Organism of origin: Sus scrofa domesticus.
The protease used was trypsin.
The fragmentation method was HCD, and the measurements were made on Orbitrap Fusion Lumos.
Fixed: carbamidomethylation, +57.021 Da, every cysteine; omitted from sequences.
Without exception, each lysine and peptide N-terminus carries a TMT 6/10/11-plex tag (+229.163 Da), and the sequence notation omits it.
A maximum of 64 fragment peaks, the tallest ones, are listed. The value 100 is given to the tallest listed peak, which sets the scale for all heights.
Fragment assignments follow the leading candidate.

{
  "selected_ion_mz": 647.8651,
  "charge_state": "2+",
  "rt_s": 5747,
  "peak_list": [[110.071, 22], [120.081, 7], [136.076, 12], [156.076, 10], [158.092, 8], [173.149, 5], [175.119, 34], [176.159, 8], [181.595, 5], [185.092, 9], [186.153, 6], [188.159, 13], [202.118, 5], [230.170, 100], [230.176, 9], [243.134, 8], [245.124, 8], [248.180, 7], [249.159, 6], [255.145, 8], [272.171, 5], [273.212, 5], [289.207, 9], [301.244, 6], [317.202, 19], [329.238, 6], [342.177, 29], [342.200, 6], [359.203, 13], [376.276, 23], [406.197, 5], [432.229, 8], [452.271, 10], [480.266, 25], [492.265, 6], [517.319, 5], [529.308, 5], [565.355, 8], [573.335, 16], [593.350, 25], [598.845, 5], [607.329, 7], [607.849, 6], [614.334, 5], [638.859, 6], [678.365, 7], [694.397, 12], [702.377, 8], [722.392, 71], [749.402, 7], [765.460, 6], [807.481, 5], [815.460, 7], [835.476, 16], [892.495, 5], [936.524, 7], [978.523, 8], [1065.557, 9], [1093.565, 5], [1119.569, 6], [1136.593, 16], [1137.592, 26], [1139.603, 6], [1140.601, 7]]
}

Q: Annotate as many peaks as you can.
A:
ion	m/z
y1 +R	175.119
y3 +PS	359.203
y5 +IT	573.335
y6 +E	702.377
y7 +L	815.460
y8 +Y	978.523
b1 +S	317.202
b2 +Y	480.266
b3 +L	593.350
b4 +E	722.392
b5 +I	835.476
b6 +T	936.524
y1-NH3	158.092
y2-NH3	245.124
y3-NH3	342.177
a1	289.207
a2	452.271
a3	565.355
a4	694.397
a5	807.481
p-H2O 2+	638.859
internal PS	185.092
internal LE	243.134
internal YLE	406.197
imm(Y)	136.076
intact tag	230.170

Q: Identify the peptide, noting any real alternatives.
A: SYLEITPSR (confidence 99%)

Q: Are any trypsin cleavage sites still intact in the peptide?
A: The peptide contains none.

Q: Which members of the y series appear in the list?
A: y1, y3, y5, y6, y7 and y8.

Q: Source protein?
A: Inter-alpha-trypsin inhibitor heavy chain H5 (ITIH5, K9J4W0), residues 756 to 764 (other genes whose proteins hold it: 21).